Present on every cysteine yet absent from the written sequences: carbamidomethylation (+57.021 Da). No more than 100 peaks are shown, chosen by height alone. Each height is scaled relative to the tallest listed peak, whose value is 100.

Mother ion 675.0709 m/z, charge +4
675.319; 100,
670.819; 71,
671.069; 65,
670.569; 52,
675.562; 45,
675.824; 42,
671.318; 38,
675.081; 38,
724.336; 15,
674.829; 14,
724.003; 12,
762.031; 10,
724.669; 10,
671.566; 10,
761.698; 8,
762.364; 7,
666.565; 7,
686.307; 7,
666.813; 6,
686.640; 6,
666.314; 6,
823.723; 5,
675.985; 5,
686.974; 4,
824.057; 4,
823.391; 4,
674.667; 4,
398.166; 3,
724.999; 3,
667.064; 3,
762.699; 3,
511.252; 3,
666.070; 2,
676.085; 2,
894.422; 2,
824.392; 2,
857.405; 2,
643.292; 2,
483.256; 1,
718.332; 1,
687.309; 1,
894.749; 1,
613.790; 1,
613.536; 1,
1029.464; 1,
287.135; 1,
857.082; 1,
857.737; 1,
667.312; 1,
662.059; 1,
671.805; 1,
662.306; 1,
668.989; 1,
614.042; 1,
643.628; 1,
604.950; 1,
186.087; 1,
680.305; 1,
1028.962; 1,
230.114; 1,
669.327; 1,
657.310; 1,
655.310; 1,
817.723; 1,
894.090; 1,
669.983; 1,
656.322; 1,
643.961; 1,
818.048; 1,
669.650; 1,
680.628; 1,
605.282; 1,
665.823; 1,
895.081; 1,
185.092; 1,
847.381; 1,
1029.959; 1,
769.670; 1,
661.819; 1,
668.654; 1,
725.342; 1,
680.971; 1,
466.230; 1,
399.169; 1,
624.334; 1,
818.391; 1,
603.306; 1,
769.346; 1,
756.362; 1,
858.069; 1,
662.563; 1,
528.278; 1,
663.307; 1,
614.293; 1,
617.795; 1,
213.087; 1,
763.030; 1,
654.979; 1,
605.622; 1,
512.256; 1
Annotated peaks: 670.819 parent-17^4 | 671.069 parent-17^4 13C | 670.569 parent-18^4 | 671.318 parent-17^4 13C2 | 724.336 y18^3 13C | 724.003 y18^3 | 762.031 y19^3 13C | 724.669 y18^3 13C2 | 671.566 parent-17^4 13C3 | 761.698 y19^3 | 762.364 y19^3 13C2 | 686.307 y17^3 | 686.640 y17^3 13C | 823.723 y21^3 13C | 686.974 y17^3 13C2 | 824.057 y21^3 13C2 | 823.391 y21^3 | 398.166 b4-17 | 724.999 y18^3 13C3 | 762.699 y19^3 13C3 | 511.252 b5-17 | 824.392 y21^3 13C3 | 643.292 y16^3 | 718.332 y6 | 687.309 y17^3 13C3 | 1029.464 y17^2 13C | 287.135 b3 | 643.628 y16^3 13C | 604.950 y15^3 | 186.087 int. GQ | 1028.962 y17^2 | 230.114 b2 | 643.961 y16^3 13C2 | 605.282 y15^3 13C | 847.381 y7 | 1029.959 y17^2 13C2 | 399.169 b4-17 13C | 624.334 b6-17 | 603.306 y5 | 528.278 b5 | 617.795 y21^4 | 213.087 b2-17 | 605.622 y15^3 13C2 | 512.256 b5-17 13C
Ranked matches: {"QTGQIIEDDQEKHLSQEDNDLNK": 0.90}
Mods: none
Precursor error: +0.7 ppm
Backbone bonds with an ion: 10 of 22
Neutral mass: 2696.254 Da
Stretches of unproven order: Q1-T2, D9-Q16, N19-K23

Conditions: Sample details: run type: standard. These are HCD spectra. These are synthetic peptides, not a digest.